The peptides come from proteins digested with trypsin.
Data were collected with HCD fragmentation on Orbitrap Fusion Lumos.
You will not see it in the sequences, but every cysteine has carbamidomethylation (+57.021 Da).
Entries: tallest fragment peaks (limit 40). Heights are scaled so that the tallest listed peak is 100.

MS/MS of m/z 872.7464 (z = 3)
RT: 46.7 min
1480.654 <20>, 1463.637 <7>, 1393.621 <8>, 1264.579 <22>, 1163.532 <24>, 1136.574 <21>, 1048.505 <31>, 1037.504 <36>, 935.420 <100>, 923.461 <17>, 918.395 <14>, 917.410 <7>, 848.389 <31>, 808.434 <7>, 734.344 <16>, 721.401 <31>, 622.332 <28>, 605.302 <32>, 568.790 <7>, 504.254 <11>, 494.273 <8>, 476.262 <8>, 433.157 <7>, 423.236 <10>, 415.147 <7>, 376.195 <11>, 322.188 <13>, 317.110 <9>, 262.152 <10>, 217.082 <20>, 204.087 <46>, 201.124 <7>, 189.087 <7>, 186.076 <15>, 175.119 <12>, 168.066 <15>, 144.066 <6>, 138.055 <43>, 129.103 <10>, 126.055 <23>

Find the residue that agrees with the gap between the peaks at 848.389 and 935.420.
For a gap of 87.031, the match is serine (S), with residue mass 87.032.

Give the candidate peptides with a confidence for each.
ALHTAQVSDNVSETDISNETQNSR, 0.99

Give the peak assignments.
175.12 → y(1)+
189.09 → internal SE-CO
201.12 → internal IS
217.08 → internal SE
262.15 → y(2)+
317.11 → internal SDN
322.19 → b(3)+
376.20 → y(3)+
423.24 → b(4)+
433.16 → internal SETD
476.26 → b(5)-H2O+
494.27 → b(5)+
504.25 → y(4)+
568.79 → b(11)++
605.30 → y(5)+
622.33 → b(6)+
721.40 → b(7)+
734.34 → y(6)+
808.43 → b(8)+
848.39 → y(7)+
917.41 → y(8)-H2O+
918.40 → y(8)-NH3+
923.46 → b(9)+
935.42 → y(8)+
1037.50 → b(10)+
1048.51 → y(9)+
1136.57 → b(11)+
1163.53 → y(10)+
1264.58 → y(11)+
1393.62 → y(12)+
1463.64 → y(13)-NH3+
1480.65 → y(13)+

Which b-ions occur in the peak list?
b3, b4, b5, b6, b7, b8, b9, b10 and b11.

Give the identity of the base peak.
m/z 935.420 is y(8)+: the last 8 residues (SNETQNSR), charge 1+.

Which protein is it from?
Rab effector MyRIP (Myrip, Q8K3I4, Mus musculus), residues 547 to 570.